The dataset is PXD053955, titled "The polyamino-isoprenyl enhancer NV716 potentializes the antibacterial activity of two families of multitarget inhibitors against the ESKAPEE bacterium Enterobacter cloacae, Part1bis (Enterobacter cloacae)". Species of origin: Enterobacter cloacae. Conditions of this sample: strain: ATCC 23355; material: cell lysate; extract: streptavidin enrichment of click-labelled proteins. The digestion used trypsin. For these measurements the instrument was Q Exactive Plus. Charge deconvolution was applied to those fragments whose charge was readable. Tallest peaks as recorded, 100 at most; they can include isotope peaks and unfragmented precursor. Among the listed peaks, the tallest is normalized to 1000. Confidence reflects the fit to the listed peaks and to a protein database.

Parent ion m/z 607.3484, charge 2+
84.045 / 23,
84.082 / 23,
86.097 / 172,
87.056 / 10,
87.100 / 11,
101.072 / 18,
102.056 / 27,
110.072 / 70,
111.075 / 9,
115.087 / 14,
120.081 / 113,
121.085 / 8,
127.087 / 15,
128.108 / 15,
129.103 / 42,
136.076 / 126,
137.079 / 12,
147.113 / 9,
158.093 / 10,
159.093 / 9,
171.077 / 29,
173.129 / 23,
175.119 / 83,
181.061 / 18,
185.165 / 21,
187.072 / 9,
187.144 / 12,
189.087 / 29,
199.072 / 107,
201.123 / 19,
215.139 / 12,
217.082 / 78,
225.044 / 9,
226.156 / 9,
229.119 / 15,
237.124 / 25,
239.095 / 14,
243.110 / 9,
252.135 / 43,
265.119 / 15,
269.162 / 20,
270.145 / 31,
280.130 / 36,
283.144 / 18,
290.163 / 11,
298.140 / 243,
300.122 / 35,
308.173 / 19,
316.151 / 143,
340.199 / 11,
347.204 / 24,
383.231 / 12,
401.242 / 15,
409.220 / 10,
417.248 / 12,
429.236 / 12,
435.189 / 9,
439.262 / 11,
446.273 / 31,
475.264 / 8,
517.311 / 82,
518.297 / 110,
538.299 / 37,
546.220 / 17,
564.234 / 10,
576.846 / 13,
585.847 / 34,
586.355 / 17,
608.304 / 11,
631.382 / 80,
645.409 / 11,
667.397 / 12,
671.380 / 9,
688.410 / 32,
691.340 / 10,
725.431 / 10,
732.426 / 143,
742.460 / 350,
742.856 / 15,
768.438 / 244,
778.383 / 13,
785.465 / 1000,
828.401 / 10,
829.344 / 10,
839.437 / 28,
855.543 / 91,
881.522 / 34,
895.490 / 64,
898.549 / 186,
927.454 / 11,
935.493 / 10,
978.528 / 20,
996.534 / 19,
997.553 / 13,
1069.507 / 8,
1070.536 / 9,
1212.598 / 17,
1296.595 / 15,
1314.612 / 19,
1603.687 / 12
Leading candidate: ESVLPK[Carbamidomethyl]AVSAR
Probability correct: 65%
Measured neutral mass: 1212.682 Da
Peak annotations:
y1: 175.119
y6: 688.410
y7: 785.465
y8: 898.549
b2: 217.082
b3: 316.151
b4: 429.236
y1-NH3: 158.093
y6-NH3: 671.380
y7-NH3: 768.438
b2-H2O: 199.072
b3-H2O: 298.140
b6-H2O^2: 347.204
a1: 102.056
a2: 189.087
a4: 401.242
imm(E-H2O): 84.045
imm(L/I): 86.097
imm(L/I) M+1: 87.100